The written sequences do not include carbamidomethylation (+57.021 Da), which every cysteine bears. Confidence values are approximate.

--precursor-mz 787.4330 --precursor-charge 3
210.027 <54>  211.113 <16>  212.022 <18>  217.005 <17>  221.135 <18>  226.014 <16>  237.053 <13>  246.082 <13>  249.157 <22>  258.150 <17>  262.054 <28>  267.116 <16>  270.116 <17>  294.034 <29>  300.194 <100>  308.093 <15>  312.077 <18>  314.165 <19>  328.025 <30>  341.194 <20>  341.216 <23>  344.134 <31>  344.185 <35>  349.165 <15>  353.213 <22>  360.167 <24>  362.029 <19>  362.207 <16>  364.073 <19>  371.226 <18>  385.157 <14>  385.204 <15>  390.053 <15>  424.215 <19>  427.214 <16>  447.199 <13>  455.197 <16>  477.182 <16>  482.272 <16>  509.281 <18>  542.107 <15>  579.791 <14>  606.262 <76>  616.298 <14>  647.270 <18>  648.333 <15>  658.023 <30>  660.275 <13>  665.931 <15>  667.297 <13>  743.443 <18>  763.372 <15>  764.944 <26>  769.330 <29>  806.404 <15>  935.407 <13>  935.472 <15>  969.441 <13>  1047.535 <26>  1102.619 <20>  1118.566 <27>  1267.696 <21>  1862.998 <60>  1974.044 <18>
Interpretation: SIVAQFDAAELITQREIISQK
Chance of being right: 0.90
Precursor error: +1.0 ppm
Intensity explained: 17%
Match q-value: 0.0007
Protein: Prohibitin-1 (PHB1, P40961)
Peak identities: y3 = 362.207 | y9 = 1102.619 | y13(2+) = 764.944 | b3 = 300.194 | b4 = 371.226 | y2-17 = 258.150 | b4-18 = 353.213 | b5-17 = 482.272

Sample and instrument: Organism of origin: Saccharomyces cerevisiae. The sample: material: mitochondria. Digestion was done with trypsin. Mass spectrometer used: impact II. These are deconvoluted peaks, so an ion of higher charge, the precursor included, can appear at its 1+ m/z.